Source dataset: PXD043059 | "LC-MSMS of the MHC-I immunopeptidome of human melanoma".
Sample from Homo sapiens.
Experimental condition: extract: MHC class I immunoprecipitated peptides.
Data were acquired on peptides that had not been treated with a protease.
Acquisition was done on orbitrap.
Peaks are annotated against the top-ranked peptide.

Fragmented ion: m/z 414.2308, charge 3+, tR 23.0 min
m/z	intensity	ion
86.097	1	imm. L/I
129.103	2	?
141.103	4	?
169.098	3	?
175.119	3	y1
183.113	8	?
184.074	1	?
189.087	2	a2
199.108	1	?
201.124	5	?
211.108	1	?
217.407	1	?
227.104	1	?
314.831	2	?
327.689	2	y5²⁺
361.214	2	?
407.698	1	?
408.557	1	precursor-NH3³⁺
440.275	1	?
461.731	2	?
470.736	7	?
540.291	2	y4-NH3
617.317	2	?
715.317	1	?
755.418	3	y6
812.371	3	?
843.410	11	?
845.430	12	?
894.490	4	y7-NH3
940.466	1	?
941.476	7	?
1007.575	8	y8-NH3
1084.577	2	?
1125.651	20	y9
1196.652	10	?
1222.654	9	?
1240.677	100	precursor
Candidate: DTLRTPPRER, probability 0.90
Modifications: none
Elemental formula: C51H89N19O17
Monoisotopic mass: 1239.6684 Da
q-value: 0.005
Protein: Serine/arginine repetitive matrix protein 2 (SRRM2, Q9UQ35)
Protein positions: 1204-1213
Species: Homo sapiens